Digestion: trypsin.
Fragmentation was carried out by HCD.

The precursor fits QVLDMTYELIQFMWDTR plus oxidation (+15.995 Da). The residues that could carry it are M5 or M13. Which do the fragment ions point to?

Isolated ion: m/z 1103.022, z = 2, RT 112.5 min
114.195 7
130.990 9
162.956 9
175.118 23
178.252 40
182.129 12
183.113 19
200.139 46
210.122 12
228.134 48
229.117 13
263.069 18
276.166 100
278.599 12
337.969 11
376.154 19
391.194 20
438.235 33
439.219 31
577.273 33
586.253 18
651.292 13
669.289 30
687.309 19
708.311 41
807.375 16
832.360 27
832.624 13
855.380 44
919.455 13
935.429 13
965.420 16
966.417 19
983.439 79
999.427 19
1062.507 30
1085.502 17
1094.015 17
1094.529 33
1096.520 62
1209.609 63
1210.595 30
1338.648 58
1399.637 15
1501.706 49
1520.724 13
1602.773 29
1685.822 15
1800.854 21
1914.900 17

M5 bears the modification, and the peptide is QVLDM(ox)TYELIQFMWDTR. Take y7 at 983.439, y8 at 1096.520 and y9 at 1209.609: this evidence fits M5 and not M13.

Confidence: confident
Peak identities: y1 (175.118), a2 (200.139), b2-H2O (210.122), b2 (228.134), int. LD (229.117), int. DM(ox) (263.069), y2 (276.166), int. LDM(ox) (376.154), y3 (391.194), b4-H2O (438.235), b4-NH3 (439.219), y4 (577.273), b5-NH3 (586.253), y5 (708.311), y6 (855.380), y7-H2O (965.420), y7-NH3 (966.417), y7 (983.439), parent-H2O^2+ (1094.015), y8 (1096.520), y9 (1209.609), y10 (1338.648), y11 (1501.706), y12 (1602.773)